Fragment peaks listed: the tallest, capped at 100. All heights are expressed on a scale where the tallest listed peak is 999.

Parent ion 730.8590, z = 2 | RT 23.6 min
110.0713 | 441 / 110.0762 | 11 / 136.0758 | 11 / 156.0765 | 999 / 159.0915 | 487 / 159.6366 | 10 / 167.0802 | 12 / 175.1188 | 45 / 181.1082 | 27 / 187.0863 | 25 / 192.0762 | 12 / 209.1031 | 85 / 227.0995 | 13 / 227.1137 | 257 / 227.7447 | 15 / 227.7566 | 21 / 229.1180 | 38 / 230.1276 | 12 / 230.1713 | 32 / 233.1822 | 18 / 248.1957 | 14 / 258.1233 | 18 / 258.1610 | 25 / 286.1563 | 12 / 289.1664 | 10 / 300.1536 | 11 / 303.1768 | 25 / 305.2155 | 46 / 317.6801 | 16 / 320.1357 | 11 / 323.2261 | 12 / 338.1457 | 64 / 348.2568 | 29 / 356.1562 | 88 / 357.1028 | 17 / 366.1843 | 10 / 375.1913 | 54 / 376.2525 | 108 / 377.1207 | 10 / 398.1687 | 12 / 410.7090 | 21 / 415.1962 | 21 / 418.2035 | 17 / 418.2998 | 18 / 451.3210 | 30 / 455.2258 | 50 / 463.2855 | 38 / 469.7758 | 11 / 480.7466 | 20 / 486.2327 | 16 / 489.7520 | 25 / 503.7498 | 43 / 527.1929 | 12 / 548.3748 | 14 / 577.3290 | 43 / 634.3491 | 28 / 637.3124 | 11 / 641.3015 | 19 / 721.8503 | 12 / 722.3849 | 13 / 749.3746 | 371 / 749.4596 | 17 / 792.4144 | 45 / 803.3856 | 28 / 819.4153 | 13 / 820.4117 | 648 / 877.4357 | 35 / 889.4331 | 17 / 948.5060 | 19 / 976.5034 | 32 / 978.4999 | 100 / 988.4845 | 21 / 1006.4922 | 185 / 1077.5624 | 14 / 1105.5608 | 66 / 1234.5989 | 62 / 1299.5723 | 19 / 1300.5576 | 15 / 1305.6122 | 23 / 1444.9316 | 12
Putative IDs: {"[TMTpro]-ASNGDAWVEAH": 0.99}
Modifications: a TMTpro tag on the N-terminus | Molecular formula: C57[13C]7H94N16[15N]2O21 | Precursor error: +1.2 ppm | Matched intensity: 84% | Backbone bonds with an ion: 10 of 10 | Source protein: Stress-70 protein, mitochondrial (HSPA9, P38646) | Protein positions: 147-157 | Taxon: Homo sapiens
Labelled peaks: 156.08 y1, 227.11 y2, 356.16 y3, 455.23 y4, 641.30 y5, 376.25 b1, 463.29 b2, 577.33 b3, 634.35 b4, 749.37 b5, 820.41 b6, 1006.49 b7, 1105.56 b8, 1234.60 b9, 209.10 y2-H2O, 338.15 y3-H2O, 803.39 b6-NH3, 988.48 b7-H2O, 348.26 a1, 792.41 a6, 978.50 a7, 1077.56 a8, 721.85 p-H2O++, 229.12 internal-VE, 230.13 internal-AW-CO, 258.12 internal-AW, 258.16 internal-WV-CO, 286.16 internal-WV, 300.15 internal-VEA, 415.20 internal-WVE, 486.23 internal-AWVE, 110.07 Imm-H, 159.09 Imm-W, 305.22 intact tag

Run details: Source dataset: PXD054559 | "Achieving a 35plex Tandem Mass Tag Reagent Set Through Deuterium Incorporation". The sample comes from Homo sapiens. Conditions of this sample: material: cells. Peptides were generated by digestion with trypsin. Fragmentation | HCD.